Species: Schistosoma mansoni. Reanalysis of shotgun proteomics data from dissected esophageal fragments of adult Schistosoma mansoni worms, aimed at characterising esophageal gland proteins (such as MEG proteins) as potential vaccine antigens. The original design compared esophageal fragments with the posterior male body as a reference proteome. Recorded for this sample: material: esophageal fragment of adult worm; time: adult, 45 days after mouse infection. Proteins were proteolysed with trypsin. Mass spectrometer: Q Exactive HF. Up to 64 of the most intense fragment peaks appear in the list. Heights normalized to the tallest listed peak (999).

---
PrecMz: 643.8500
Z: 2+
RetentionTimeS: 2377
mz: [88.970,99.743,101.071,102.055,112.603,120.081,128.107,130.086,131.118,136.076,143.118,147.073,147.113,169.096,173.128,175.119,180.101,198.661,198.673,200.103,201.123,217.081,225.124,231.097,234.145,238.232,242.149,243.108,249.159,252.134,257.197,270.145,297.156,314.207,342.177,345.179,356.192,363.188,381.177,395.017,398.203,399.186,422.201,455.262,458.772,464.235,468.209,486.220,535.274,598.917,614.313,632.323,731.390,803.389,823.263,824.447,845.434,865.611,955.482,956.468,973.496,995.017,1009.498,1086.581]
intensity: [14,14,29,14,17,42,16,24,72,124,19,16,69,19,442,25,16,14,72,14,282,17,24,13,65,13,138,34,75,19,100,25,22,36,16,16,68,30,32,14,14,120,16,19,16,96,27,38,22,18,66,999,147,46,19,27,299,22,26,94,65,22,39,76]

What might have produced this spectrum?
SILQNVPATESK
Assignment confidence: confident, 99%

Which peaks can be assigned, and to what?
101.071 (imm Q); 102.055 (imm E); 130.086 (y1-NH3+); 147.113 (y1+); 169.096 (internal-PA); 173.128 (a2+); 201.123 (b2+); 217.081 (internal-ES); 231.097 (internal-TE); 234.145 (y2+); 242.149 (internal-LQ); 243.108 (internal-QN); 252.134 (internal-PAT-H2O); 270.145 (internal-PAT); 314.207 (b3+); 342.177 (internal-QNV); 345.179 (y3-H2O+); 356.192 (internal-LQN); 363.188 (y3+); 399.186 (internal-PATE); 455.262 (internal-LQNV); 464.235 (y4+); 486.220 (internal-PATES); 535.274 (y5+); 614.313 (y6-H2O+); 632.323 (y6+); 731.390 (y7+); 845.434 (y8+); 955.482 (y9-H2O+); 956.468 (y9-NH3+); 973.496 (y9+); 1086.581 (y10+)

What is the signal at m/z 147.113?
mz=147.113; ion=y1+; description=the last residue (K), charge 1+